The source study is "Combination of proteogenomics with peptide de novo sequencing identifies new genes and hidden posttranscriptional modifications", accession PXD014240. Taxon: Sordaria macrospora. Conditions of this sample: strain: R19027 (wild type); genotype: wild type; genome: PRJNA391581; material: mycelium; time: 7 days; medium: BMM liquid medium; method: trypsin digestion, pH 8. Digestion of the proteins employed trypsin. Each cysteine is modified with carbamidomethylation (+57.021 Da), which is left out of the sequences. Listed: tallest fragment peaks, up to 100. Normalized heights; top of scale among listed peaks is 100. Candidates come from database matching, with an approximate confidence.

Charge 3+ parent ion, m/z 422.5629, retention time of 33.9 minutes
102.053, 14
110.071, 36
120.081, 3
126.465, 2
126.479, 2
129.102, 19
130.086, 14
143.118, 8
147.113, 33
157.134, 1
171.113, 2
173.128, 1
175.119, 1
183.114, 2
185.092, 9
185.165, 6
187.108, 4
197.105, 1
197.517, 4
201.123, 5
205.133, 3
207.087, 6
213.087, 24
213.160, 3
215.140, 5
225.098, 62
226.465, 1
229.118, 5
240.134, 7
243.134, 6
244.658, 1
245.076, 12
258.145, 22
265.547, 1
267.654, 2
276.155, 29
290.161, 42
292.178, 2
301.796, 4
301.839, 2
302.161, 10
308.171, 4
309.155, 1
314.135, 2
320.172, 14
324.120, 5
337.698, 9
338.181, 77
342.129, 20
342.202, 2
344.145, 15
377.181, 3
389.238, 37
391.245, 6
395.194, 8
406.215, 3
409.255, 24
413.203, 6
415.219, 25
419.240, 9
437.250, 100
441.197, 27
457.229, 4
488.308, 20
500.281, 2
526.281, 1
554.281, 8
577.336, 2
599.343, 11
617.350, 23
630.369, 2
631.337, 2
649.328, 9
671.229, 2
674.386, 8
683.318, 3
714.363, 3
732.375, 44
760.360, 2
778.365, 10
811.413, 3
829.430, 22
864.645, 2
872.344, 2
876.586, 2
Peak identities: 147.113 (y1), 276.155 (y2), 389.238 (y3), 488.308 (y4), 244.658 (y4++), 617.350 (y5), 732.375 (y6), 829.430 (y7), 415.219 (y7++), 225.098 (b2), 338.181 (b3), 437.250 (b4), 267.654 (b5++), 649.328 (b6), 778.365 (b7), 129.102 (y1-H2O), 130.086 (y1-NH3), 258.145 (y2-H2O), 599.343 (y5-H2O), 714.363 (y6-H2O), 811.413 (y7-H2O), 406.215 (y7-H2O++), 207.087 (b2-H2O), 320.172 (b3-H2O), 419.240 (b4-H2O), 760.360 (b7-H2O), 197.105 (a2), 409.255 (a4), 173.128 (int. SL-CO), 183.114 (int. SL-H2O), 185.092 (int. PD-CO), 185.165 (int. LV-CO), 201.123 (int. SL), 213.087 (int. PD), 213.160 (int. LV), 215.140 (int. IE-CO), 229.118 (int. EV), 243.134 (int. IE), 245.076 (int. DE), 324.120 (int. PDE-H2O), 342.129 (int. PDE), 342.202 (int. EVI), 344.145 (int. DEV), 441.197 (int. VPDE), 457.229 (int. DEVI), 554.281 (int. PDEVI), 110.071 (immonium H)
Candidates, best first:
* HSLVPDEVIEK (99%)
Mods: none; Monoisotopic mass: 1264.6663 Da; Bond coverage: 9 of 10; From protein: Alpha-actinin (SMACR_02191, A0A8S8ZRK7); Protein positions: 948-958; Observed mass: 1264.667 Da; Residues whose order the peaks leave open: H1-S2